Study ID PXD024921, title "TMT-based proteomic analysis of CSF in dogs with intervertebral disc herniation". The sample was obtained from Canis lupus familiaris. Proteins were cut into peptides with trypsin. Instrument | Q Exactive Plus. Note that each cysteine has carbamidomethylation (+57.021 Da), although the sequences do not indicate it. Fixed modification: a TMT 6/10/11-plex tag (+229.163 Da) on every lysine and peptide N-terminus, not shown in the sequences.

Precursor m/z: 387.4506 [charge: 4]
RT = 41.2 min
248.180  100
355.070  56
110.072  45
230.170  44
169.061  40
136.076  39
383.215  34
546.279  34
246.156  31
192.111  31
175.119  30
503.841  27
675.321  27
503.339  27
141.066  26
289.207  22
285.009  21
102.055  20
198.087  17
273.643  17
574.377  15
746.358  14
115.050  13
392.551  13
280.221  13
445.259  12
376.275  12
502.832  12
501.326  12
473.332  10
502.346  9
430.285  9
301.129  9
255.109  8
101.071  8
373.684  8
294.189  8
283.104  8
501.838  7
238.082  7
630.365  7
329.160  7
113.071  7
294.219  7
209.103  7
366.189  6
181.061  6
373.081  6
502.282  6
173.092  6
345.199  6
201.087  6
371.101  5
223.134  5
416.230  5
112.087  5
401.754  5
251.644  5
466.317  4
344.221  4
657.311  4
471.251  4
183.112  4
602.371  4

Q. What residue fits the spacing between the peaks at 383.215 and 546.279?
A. Between the peaks lies a gap of 163.064, matching tyrosine (Y), for which the residue mass is 163.063.

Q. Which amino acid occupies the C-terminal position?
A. That is arginine (R).

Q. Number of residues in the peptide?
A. The peptide is 13 residues long.

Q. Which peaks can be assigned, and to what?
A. imm(E) 102.055; imm(H) 110.072; imm(R-NH3) 112.087; imm(Y) 136.076; y1 175.119; y3²⁺ 192.111; tag ion 230.170; y2 246.156; y4²⁺ 273.643; y5-H2O²⁺ 329.160; y3-NH3 366.189; y6²⁺ 373.684; y3 383.215; b2 416.230; a3 445.259; y4 546.279; y5-H2O 657.311; y5 675.321; y6 746.358

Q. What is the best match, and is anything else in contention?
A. EGGGASLAEYHAR (very high)

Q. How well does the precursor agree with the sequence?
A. Theoretical m/z 387.4507; mass error -0.4 ppm.

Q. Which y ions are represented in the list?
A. y1, y2, y3, y4, y5 and y6.

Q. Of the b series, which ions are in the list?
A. b2.